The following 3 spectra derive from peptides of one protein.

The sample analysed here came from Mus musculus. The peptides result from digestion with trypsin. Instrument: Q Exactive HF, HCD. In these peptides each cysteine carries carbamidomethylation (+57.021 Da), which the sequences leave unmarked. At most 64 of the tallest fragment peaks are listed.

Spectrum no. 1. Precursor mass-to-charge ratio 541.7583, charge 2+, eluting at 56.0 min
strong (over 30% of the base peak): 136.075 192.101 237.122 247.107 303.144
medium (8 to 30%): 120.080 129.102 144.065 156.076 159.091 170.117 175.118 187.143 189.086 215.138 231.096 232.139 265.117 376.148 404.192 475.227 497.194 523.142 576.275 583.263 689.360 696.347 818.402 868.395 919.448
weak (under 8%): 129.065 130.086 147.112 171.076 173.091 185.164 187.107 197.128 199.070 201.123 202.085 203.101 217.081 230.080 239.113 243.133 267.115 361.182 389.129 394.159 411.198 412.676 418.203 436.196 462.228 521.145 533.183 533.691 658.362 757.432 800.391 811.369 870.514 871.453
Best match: YTEITATHF
Probability: 0.99
Not ruled out: none in contention
Peaks accounted for: 303.144 is y2, 404.192 is y3, 475.227 is y4, 576.275 is y5, 689.360 is y6, 818.402 is y7, 919.448 is y8, 265.117 is b2, 394.159 is b3, 800.391 is y7-H2O, 247.107 is b2-H2O, 376.148 is b3-H2O, 237.122 is a2, 173.091 is internal-TA, 187.143 is internal-IT-CO, 197.128 is internal-IT-H2O, 203.101 is internal-TE-CO, 215.138 is internal-IT, 231.096 is internal-TE, 239.113 is internal-TH, 243.133 is internal-EI, 411.198 is internal-TATH, 120.080 is F immonium, 136.075 is Y immonium

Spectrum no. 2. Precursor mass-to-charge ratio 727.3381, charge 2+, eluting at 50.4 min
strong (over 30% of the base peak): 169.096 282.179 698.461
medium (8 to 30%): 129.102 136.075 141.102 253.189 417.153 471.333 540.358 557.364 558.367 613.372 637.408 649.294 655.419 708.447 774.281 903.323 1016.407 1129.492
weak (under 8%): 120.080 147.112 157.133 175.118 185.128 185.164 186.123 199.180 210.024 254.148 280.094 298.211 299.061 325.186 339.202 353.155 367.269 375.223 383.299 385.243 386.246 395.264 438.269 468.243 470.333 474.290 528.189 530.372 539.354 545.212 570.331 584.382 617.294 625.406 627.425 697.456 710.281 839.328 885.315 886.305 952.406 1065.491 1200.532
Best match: GVPALIENDQHM[+15.9949]N
Probability: 0.99
Not ruled out: none in contention
Peaks accounted for: 280.094 is y2, 417.153 is y3, 545.212 is y4, 774.281 is y6, 903.323 is y7, 1016.407 is y8, 1129.492 is y9, 1200.532 is y10, 649.294 is y11++, 254.148 is b3, 325.186 is b4, 438.269 is b5, 353.155 is y3-CH4SO, 528.189 is y4-NH3, 710.281 is y6-CH4SO, 839.328 is y7-CH4SO, 885.315 is y7-H2O, 886.305 is y7-NH3, 952.406 is y8-CH4SO, 1065.491 is y9-CH4SO, 617.294 is y11-CH4SO++, 129.102 is a2, 282.179 is internal-PAL, 298.211 is internal-ALI, 395.264 is internal-PALI

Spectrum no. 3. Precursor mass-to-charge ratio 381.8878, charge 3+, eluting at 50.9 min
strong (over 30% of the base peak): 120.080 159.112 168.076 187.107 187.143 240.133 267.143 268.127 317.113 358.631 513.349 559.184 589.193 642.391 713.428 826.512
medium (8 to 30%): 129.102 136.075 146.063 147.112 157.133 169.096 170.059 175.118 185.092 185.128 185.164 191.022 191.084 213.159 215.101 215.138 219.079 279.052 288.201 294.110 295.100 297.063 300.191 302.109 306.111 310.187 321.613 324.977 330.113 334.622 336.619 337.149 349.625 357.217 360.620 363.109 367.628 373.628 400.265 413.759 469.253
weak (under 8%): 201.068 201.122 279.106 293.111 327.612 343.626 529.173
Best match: MSVLAEIRPK
Probability: 0.99
Not ruled out: none in contention
Peaks accounted for: 147.112 is y1, 400.265 is y3, 513.349 is y4, 642.391 is y5, 713.428 is y6, 357.217 is y6++, 826.512 is y7, 413.759 is y7++, 219.079 is b2, 129.102 is y1-H2O, 201.068 is b2-H2O, 191.084 is a2, 300.191 is internal-SVL

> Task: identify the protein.
Glycogen debranching enzyme (Agl, F8VPN4).